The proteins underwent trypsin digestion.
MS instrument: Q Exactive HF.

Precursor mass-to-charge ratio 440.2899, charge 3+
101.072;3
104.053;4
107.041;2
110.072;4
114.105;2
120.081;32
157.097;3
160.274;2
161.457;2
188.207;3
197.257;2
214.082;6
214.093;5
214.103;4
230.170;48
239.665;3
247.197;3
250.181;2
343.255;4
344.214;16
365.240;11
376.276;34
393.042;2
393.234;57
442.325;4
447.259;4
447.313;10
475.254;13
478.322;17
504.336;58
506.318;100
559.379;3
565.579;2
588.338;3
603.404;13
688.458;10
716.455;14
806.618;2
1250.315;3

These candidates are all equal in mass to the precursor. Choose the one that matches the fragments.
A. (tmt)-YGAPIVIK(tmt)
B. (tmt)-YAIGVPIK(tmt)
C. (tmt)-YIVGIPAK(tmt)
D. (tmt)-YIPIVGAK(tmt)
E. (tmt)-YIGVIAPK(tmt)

The answer is D. Matched b and y ions: 2 for A, 2 for B, 4 for C, 7 for D and 3 for E.

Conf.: 0.99
Fragment ions: 157.097 = int. VG | 230.170 = tag ion | 365.240 = a1 | 376.276 = y1 | 393.234 = b1 | 447.313 = y2 | 478.322 = a2 | 504.336 = y3 | 506.318 = b2 | 603.404 = y4 | 688.458 = a4 | 716.455 = b4